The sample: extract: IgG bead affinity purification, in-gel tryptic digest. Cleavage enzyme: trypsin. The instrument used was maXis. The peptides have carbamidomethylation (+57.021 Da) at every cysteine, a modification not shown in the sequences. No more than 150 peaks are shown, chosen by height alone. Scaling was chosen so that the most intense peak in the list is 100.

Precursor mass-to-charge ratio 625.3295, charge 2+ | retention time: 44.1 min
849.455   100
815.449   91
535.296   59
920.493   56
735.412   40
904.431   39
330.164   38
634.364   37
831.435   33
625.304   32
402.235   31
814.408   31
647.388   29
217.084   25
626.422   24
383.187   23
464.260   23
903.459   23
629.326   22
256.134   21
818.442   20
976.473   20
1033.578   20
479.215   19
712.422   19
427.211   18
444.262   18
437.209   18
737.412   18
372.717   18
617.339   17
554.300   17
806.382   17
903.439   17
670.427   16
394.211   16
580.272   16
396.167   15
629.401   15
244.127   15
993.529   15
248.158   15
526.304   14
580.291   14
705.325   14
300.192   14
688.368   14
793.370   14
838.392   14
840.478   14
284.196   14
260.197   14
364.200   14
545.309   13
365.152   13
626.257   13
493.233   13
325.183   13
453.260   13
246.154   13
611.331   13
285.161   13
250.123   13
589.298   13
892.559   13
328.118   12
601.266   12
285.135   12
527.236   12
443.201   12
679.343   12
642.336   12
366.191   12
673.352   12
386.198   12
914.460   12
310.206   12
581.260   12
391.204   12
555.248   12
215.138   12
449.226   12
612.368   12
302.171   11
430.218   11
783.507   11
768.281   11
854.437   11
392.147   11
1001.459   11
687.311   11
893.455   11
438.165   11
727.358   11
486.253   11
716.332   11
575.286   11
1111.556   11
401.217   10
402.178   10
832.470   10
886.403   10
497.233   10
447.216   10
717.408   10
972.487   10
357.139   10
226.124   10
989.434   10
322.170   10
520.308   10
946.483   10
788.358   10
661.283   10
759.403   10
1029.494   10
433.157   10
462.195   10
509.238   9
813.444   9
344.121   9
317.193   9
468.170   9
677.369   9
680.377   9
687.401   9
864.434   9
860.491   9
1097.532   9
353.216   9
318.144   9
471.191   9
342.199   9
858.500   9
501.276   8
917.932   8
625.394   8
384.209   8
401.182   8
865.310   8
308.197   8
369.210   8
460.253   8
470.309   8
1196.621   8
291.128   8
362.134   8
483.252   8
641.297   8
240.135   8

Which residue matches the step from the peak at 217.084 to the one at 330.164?
Delta = 113.080; match: leucine or isoleucine (L/I) (residue mass 113.084).

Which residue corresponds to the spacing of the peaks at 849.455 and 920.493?
The gap comes to 71.038. The residue that fits is alanine (A), residue mass 71.037.

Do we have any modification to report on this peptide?
No reportable modification.

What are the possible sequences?
SELANTVAAFAR
Confidence in the match: confident, 99%

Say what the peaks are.
b2+ 217.084; y2+ 246.154; a3+ 302.171; b3+ 330.164; b4-H2O+ 383.187; y4+ 464.260; b5-H2O+ 497.233; y5+ 535.296; y6-NH3+ 617.339; y6+ 634.364; y7-H2O+ 717.408; y7+ 735.412; y8+ 849.455; y9-NH3+ 903.459; y9+ 920.493; y10+ 1033.578

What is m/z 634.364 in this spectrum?
m/z 634.364 is due to y6+, that is, the last 6 residues (VAAFAR), charge 1+.